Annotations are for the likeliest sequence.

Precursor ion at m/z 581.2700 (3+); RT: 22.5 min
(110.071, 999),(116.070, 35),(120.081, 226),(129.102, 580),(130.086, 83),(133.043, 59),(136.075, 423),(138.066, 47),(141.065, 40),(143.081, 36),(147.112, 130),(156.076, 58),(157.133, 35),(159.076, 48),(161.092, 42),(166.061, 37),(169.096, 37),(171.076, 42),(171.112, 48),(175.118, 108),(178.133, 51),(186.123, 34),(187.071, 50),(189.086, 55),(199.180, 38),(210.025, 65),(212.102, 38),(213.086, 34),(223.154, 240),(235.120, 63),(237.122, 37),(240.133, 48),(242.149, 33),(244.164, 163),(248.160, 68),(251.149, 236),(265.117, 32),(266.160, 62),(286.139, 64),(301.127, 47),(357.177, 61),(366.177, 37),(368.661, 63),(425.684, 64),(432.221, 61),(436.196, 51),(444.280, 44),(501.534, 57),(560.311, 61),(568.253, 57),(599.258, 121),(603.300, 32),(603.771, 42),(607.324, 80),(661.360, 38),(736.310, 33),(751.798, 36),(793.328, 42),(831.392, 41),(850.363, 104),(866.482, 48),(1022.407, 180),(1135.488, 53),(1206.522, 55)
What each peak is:
110.07	H immonium
133.04	C(cam) immonium
136.08	Y immonium
159.08	int N(+0.98)A-CO
171.11	int AV
175.12	y1
187.07	int N(+0.98)A
223.15	a2
237.12	int YT-CO
242.15	int AVA
251.15	b2
265.12	int YT
286.14	int N(+0.98)AV
301.13	int HY
357.18	int N(+0.98)AVA
366.18	b3
368.66	y5^2+
425.68	y7^2+
436.20	y3
568.25	y10^2+
599.26	y4
603.77	y11^2+
607.32	b6
736.31	y5
793.33	y6
850.36	y7
1022.41	y9
1135.49	y10
1206.52	y11
Potential peptides:
1) HLN(+0.98)AVALGDGGHYTC(+57.02)R - probable
Mods: deamidation on N3 and carbamidomethylation on C15; Monoisotopic mass: 1740.8002 Da; Precursor mass error: -6.9 ppm; Matched intensity: 57%; From protein: Alpha-1B-glycoprotein (A1BG, P04217); Organism: Homo sapiens; Measured neutral mass: 1740.788 Da; Residues the ladder does not order: H1-L2, A4-V5, G8-D9, T14-C15

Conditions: Derived from Homo sapiens. The sample: material: urine; clinical group: healthy; extract: protein fraction (ultrafiltration retentate, digested); fraction: fraction 7-9; method: LC-MS/MS, Q Exactive. MS/MS fragmentation: HCD.